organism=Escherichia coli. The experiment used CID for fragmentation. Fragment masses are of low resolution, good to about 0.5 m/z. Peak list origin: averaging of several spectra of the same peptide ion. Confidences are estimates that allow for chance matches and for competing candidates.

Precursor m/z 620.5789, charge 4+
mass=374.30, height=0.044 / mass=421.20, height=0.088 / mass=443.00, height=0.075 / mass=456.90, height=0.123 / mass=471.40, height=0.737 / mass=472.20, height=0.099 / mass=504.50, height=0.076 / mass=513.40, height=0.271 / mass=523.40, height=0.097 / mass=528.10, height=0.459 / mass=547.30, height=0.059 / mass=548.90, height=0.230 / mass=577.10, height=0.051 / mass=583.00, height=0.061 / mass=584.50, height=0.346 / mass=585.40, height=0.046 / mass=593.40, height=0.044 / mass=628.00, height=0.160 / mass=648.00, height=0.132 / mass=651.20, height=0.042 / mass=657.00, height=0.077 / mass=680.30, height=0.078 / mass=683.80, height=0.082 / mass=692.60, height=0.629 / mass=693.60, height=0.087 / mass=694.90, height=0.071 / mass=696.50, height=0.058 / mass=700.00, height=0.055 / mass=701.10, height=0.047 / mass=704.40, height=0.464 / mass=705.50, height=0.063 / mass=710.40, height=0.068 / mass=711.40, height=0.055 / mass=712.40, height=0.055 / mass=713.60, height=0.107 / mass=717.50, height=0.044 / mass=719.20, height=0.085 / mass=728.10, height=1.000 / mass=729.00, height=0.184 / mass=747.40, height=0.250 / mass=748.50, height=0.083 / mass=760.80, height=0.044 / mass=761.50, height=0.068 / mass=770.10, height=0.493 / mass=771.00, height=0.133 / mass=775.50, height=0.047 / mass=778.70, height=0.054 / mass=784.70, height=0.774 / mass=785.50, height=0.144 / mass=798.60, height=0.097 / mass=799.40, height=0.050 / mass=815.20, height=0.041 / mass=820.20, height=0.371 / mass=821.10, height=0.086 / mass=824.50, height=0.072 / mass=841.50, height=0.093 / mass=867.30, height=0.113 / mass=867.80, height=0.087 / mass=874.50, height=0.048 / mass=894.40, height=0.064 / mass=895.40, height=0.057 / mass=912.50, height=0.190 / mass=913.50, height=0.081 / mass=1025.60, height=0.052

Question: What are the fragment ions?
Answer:
y7: 747.40
y9++ +GH: 471.40
y10++ +L: 528.10
y11++ +L: 584.50
y12++ +S: 628.00
y13++ +E: 692.60
y14++ +A: 728.10
y15+++ +L: 523.40
y16++ +A: 820.20
b8: 841.50
b9 +A: 912.50
b10 +L: 1025.60
b13++ +AES: 657.00
b14++ +L: 713.60
b15++ +L: 770.10
b16++ +G: 798.60
b7-H2O: 710.40
b9-H2O: 894.40
b13-H2O++: 648.00
b14-H2O++: 704.40
y15++ or y23+++: 784.70
y7 isotope: 748.50
b9 isotope: 913.50

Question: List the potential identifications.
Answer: QALADDNLALAESLLGHPFAISGR
Confidence: almost certain, 99%

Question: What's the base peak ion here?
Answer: m/z 728.10 is assigned as y14++, that is, the last 14 residues (AESLLGHPFAISGR), charge 2+.

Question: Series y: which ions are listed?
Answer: y7, y9, y10, y11, y12, y13, y14, y15 and y16.

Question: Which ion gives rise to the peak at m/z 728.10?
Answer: The peak at m/z 728.10 is the ion y14++, which here means the last 14 residues (AESLLGHPFAISGR), charge 2+.